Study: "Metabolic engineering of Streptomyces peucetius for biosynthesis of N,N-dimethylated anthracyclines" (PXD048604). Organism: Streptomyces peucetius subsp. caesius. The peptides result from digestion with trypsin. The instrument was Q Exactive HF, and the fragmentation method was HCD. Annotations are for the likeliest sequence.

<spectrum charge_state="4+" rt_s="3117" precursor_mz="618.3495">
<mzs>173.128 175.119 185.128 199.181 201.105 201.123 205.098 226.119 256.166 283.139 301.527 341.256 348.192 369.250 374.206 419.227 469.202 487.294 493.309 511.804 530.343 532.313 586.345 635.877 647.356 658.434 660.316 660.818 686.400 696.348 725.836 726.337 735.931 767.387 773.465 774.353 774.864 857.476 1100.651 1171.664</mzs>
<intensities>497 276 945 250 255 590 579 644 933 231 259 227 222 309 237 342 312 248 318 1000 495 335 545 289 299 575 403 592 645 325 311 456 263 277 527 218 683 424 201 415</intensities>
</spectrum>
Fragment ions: 185.128: b2; 256.166: b3; 283.139: int(PQG); 341.256: a4; 348.192: int(ALY); 369.250: b4; 374.206: int(LYP); 419.227: int(AALY); 469.202: int(PQGGE); 493.309: y9^2; 530.343: y5; 532.313: b5; 586.345: y11^2; 635.877: y12^2; 686.400: y13^2; 735.931: y14^2; 773.465: y7; 857.476: y17^2; 1100.651: y10; 1171.664: y11
Likeliest peptide: LAALYPQGGEVTVADLVGK[+58.0055]GAVRK
Certainty: 0.70